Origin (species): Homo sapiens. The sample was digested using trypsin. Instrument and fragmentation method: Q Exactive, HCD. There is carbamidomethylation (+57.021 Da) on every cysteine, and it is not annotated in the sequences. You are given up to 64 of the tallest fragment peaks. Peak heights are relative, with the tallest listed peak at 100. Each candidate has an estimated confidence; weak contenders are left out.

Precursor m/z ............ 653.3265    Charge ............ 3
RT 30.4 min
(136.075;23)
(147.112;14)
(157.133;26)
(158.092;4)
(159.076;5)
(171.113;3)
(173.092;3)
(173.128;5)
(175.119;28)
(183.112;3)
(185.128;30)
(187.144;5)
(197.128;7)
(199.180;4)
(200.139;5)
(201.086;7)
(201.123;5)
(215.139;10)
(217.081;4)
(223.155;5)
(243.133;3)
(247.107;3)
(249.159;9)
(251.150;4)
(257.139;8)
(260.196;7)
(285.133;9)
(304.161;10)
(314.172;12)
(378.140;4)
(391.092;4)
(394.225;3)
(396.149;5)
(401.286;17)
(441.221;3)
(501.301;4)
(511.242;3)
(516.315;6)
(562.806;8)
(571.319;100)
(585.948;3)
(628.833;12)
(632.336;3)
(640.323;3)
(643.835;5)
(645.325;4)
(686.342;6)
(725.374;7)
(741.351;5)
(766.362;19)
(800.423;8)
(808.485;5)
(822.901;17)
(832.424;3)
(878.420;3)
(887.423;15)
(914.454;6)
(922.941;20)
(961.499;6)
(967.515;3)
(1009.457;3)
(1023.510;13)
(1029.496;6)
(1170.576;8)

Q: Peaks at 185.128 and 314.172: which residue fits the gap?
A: With a residue mass of 129.043, glutamate (E) matches the gap of 129.044.

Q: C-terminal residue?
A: That is arginine (R).

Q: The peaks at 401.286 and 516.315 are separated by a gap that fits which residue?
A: The residue matching the gap of 115.029 is aspartate (D), residue mass 115.027.

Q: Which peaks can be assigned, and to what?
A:
175.119  y1 +R
401.286  y3 +IL
516.315  y4 +D
394.225  y6++ +RD
571.319  y9++ +PKE
628.833  y10++ +D
686.342  y11++ +D
766.362  y12++ +C
822.901  y13++ +L
887.423  y14++ +E
922.941  y15++ +A
185.128  b2 +IA
314.172  b3 +E
158.092  y1-NH3
562.806  y9-NH3++
878.420  y14-H2O++
157.133  a2
173.092  int(AE-CO)
201.086  int(AE)
215.139  int(EL-CO)
243.133  int(EL)
391.092  int(CDD)
741.351  int(PKERDD)

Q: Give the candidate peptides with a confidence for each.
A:
* IAELCDDPKERDDILR | almost certain